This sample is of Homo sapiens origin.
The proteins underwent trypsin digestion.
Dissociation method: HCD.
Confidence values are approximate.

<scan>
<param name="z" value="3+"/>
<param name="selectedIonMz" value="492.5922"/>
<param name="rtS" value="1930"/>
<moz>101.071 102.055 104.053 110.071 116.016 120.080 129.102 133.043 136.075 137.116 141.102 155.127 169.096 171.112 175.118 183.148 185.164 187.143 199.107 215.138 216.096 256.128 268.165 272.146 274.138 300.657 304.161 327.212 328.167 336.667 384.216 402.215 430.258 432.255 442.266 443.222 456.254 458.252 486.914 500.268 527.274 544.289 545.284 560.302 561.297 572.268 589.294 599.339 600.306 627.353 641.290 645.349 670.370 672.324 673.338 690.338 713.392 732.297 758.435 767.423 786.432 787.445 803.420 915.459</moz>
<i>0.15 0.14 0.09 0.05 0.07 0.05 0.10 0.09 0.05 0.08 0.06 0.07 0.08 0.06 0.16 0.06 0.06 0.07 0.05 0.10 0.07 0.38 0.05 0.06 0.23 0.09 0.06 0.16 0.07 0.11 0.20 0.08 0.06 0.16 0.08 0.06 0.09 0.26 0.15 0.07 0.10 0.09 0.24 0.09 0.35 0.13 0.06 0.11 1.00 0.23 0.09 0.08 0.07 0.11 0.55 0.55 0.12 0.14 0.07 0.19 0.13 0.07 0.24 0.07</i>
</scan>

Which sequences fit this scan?
RGLMSQLEEKER (confidence 0.99)

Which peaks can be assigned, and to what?
175.12 [y1]; 304.16 [y2]; 432.26 [y3]; 561.30 [y4]; 690.34 [y5]; 803.42 [y6]; 402.22 [y6 2+]; 327.21 [b3]; 458.25 [b4]; 545.28 [b5]; 673.34 [b6]; 786.43 [b7]; 915.46 [b8]; 272.15 [y4-H2O 2+]; 672.32 [y5-H2O]; 336.67 [y5-H2O 2+]; 527.27 [b5-H2O]; 328.17 [b6-H2O 2+]; 430.26 [a4]; 645.35 [a6]; 758.44 [a7]; 486.91 [precursor-NH3 3+]; 171.11 [GL internal]; 216.10 [SQ internal]; 500.27 [LEEK internal]; 101.07 [Q immonium]; 102.06 [E immonium]; 104.05 [M immonium]

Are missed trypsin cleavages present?
The chain stayed uncut after R1 and K10, which makes 2.

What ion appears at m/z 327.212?
Ion: b3. m/z: 327.212. Corresponds to the first 3 residues (RGL), charge 1+.